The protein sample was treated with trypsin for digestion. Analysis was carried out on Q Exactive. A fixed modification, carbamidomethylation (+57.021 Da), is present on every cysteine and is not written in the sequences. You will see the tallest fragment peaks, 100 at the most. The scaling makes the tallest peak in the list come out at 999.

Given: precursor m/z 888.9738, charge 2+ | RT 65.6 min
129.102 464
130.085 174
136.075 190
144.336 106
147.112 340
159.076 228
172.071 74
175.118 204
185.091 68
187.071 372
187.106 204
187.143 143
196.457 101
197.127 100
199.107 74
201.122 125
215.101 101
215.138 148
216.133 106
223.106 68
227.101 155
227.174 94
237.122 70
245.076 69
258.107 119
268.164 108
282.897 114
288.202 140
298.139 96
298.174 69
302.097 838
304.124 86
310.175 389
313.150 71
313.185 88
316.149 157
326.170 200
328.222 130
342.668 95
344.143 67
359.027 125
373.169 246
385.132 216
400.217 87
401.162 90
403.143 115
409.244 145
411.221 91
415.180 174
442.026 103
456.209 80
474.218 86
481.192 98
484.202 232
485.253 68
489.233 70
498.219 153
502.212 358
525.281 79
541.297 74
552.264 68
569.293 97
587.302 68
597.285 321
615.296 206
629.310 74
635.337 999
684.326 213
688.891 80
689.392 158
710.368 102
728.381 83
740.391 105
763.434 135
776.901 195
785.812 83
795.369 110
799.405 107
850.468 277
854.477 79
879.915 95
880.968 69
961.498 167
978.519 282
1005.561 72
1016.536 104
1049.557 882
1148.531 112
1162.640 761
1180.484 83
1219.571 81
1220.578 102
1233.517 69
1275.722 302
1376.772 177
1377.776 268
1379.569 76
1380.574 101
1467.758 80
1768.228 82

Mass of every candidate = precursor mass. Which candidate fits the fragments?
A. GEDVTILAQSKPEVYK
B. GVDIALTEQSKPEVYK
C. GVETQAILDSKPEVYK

A, namely GEDVTILAQSKPEVYK.

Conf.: 99%
Interpreted peaks: 147.112: y1 | 310.175: y2 | 409.244: y3 | 635.337: y5 | 763.434: y6 | 850.468: y7 | 978.519: y8 | 1049.557: y9 | 525.281: y9^2+ | 1162.640: y10 | 1275.722: y11 | 1376.772: y12 | 688.891: y12^2+ | 187.071: b2 | 302.097: b3 | 401.162: b4 | 502.212: b5 | 615.296: b6 | 728.381: b7 | 1467.758: b14 | 129.102: y1-H2O | 130.085: y1-NH3 | 961.498: y8-NH3 | 484.202: b5-H2O | 597.285: b6-H2O | 710.368: b7-H2O | 159.076: a2 | 373.169: a4 | 474.218: a5 | 587.302: a6 | 187.106: int DV-CO | 187.143: int TI-CO | 197.127: int TI-H2O | 199.107: int PE-CO | 201.122: int VT | 215.101: int DV | 215.138: int TI | 216.133: int SK | 227.101: int PE | 227.174: int IL | 245.076: int ED | 298.139: int DVT-H2O | 313.185: int LAQ | 316.149: int DVT | 326.170: int PEV | 328.222: int TIL | 344.143: int EDV | 400.217: int LAQS | 489.233: int PEVY | 136.075: imm(Y) | 1377.776: y12 13C